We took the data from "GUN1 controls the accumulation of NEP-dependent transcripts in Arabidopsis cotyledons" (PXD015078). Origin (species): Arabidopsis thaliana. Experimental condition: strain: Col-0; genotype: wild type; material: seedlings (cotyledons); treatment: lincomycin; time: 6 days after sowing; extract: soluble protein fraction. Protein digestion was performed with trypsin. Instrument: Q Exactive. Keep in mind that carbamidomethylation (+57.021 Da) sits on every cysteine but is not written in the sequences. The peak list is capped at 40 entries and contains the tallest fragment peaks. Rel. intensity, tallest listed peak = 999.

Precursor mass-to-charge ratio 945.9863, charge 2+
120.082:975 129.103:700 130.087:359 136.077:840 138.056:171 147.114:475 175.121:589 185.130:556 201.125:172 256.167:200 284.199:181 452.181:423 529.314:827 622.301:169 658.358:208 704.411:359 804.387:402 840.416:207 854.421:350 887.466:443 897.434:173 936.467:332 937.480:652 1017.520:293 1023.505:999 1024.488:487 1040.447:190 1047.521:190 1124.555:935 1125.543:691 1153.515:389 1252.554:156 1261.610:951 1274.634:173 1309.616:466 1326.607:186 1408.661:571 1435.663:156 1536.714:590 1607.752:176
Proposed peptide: LAVAGAFHTSFMEPAVSR [almost certain]
Modifications: none; Chemical formula: C85H131N23O24S; Calculated monoisotopic mass: 1889.9458 Da; Error: +6.5 ppm; Neutral mass: 1889.958 Da; Stretches of unproven order: L1-A2, G5-A6, F11-M12, P14-S17
Fragment ions: y1 +R (175.12) | y5 (529.31) | y6 +E (658.36) | y8 +FM (936.47) | y9 +S (1023.51) | y10 +T (1124.56) | y11 +H (1261.61) | y12 +F (1408.66) | y14 +GA (1536.71) | y15 +A (1607.75) | y15++ (804.39) | b2 +LA (185.13) | b3 +V (284.20) | y11-H2O++ (622.30) | precursor-NH3++ (937.48) | imm F (120.08)